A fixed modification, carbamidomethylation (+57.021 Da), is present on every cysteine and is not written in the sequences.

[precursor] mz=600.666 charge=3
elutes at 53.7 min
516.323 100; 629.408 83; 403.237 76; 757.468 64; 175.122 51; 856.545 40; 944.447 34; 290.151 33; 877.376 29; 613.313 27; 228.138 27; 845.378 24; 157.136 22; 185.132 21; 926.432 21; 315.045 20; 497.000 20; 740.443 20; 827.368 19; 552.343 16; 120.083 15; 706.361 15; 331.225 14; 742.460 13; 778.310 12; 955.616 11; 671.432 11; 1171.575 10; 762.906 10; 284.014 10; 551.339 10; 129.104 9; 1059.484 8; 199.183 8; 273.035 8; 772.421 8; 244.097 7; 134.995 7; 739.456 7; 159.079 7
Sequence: LASAN[Deamidated]GNSEVVKLLLDR
How sure: 85%
Alternative assignments: LASANGN[Deamidated]SEVVKLLLDR 15%
Positional isomers that this scan does not fully resolve.
Monoisotopic mass: 1798.9789 Da
Intensity explained: 53%
Observed mass: 1798.976 Da
Fragment annotation under the best match: 157.136: a2, 159.079: int AS, 175.122: y1, 185.132: b2, 244.097: int AN[Deamidated]G, 290.151: y2, 403.237: y3, 516.323: y4, 629.408: y5, 827.368: b9-H2O, 845.378: b9, 926.432: b10-H2O, 944.447: b10

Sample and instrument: The specimen is from Homo sapiens. Fragmentation type: HCD.